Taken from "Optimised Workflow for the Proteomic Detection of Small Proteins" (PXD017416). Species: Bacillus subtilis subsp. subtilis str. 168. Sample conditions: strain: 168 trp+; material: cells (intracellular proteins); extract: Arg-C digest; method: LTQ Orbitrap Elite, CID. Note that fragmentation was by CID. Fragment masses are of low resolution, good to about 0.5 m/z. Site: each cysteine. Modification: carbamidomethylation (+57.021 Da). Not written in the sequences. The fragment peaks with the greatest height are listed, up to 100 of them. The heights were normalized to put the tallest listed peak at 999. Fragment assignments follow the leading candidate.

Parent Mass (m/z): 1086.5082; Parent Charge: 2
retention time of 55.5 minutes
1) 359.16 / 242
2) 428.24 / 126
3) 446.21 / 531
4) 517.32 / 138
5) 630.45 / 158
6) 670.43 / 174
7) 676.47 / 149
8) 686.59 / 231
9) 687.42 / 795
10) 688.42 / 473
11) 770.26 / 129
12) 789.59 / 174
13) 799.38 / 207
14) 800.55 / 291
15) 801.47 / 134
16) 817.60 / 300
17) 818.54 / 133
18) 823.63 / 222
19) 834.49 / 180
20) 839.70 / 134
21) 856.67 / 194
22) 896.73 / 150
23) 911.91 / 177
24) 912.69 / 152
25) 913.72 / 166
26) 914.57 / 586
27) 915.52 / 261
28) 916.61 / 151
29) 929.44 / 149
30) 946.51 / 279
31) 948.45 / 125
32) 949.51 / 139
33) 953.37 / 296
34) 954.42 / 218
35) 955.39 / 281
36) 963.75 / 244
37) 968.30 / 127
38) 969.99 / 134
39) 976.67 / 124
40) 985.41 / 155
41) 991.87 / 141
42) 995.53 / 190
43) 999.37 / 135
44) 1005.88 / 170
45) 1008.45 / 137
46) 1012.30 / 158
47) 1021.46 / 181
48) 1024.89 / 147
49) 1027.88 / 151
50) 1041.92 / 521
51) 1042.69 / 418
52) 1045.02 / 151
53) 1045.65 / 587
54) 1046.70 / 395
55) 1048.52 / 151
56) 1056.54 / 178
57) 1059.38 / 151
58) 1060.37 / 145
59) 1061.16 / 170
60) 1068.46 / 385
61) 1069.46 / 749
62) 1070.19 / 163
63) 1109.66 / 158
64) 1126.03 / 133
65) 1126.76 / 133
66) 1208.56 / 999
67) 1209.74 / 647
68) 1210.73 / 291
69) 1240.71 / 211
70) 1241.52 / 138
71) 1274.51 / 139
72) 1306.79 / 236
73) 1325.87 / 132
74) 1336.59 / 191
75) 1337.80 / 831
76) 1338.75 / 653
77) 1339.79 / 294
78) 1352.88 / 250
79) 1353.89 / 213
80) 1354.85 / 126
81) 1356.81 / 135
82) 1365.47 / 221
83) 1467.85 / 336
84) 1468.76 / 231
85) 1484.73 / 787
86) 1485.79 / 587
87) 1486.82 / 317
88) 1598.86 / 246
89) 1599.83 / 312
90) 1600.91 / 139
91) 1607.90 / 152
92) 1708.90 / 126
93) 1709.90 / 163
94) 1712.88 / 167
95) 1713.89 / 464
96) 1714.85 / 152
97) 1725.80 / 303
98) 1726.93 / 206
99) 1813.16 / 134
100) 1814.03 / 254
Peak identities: 359.16 [y3 +PDK]; 446.21 [y4 +S]; 517.32 [y5 +A]; 630.45 [y6 +L]; 687.42 [y7 +G]; 800.55 [y8 +I]; 914.57 [y9 +N]; 1045.65 [y10 +M]; 1208.56 [y11 +Y]; 1337.80 [y12 +E]; 1484.73 [y13 +F]; 1599.83 [y14 +N[Deamidated]]; 1713.89 [y15 +N]; 1814.03 [b16]; 946.51 [b8-H2O]; 1708.90 [b15-H2O]; 1709.90 [b15-NH3]; 670.43 [y7-NH3 or b6-H2O]; 801.47 [y8 isotope]; 915.52 [y9 isotope]; 1046.70 [y10 isotope]; 1209.74 [y11 isotope]; 1338.75 [y12 isotope]; 1600.91 [y14 isotope]; 1714.85 [y15 isotope]
Candidates, best first:
1) MLDVNN[Deamidated]FEYMNIGLASPDK [0.70]
2) MLDVN[Deamidated]NFEYMNIGLASPDK [0.15]
3) MLDVNNFEYMNIGLASPDK isolated at M+1 [0.05]
Organism: Bacillus subtilis
Precursor neutral mass: 2171.002 Da